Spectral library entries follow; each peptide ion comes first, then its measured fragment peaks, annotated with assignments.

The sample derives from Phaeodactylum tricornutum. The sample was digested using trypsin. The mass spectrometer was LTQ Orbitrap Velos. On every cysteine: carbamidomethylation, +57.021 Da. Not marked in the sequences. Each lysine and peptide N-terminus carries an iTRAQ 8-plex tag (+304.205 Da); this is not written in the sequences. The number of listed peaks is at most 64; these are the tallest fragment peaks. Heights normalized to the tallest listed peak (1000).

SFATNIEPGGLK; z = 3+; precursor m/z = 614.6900
102.055 : 48 E immonium
136.076 : 29
157.097 : 26
212.102 : 25 int PGG
219.194 : 54
221.193 : 19
228.134 : 18 int NI
243.132 : 29 int IE
297.192 : 23
305.210 : 58 cleaved tag
325.186 : 22 int PGGL
347.196 : 63
356.202 : 21
357.177 : 19 int NIE
387.749 : 69
388.251 : 1000 y5^2+
392.245 : 16 b1
404.217 : 126
413.223 : 85
418.292 : 19
443.768 : 17 y6-18^2+
450.311 : 25
451.315 : 252 y1
452.773 : 38 y6^2+
455.765 : 39
461.248 : 23
469.765 : 180
486.260 : 17
508.335 : 38
522.356 : 39
525.771 : 30
534.288 : 38
538.347 : 24
539.308 : 26 b2
564.402 : 51 y2
583.349 : 65
608.679 : 28 precursor-18^3+
609.014 : 72 precursor-17^3+
610.350 : 77 b3
621.419 : 48 y3
655.408 : 33
669.423 : 29
675.427 : 18
678.442 : 90 y4
693.381 : 30 b4-18
711.396 : 60 b4
721.365 : 19
731.937 : 17
735.416 : 17
746.477 : 21
768.512 : 17
774.495 : 74
775.494 : 792 y5
795.944 : 26
807.419 : 19 b5-18
824.440 : 27
825.438 : 407 b5
886.529 : 39 y6-18
904.537 : 68 y6
925.576 : 21
938.521 : 147 b6
1039.555 : 20
1066.569 : 36
1067.563 : 536 b7
Confidence: confident